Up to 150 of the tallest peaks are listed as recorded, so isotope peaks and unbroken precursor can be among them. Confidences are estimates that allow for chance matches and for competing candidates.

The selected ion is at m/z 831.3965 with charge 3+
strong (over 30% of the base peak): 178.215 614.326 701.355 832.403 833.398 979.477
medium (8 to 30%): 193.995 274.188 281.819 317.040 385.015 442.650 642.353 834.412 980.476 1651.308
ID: LSQK[GG]APSLEDGSDAFMSPQDVR, 0.60; alternatively other, 0.40
Labelled peaks:
274.188: y2
614.326: y5
642.353: b5
701.355: y6
979.477: y8
980.476: y8+i

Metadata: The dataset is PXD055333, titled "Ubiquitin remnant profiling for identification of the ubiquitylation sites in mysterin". Sample origin: Homo sapiens. Sample details: strain: HEK293T; material: cells; genotype: mysterin RING finger mutant (H4014N) overexpression; extract: K-ε-GG ubiquitin remnant peptide enrichment. Proteolytic enzyme: trypsin. Fragmentation was carried out by HCD, with Orbitrap Fusion Lumos as the instrument.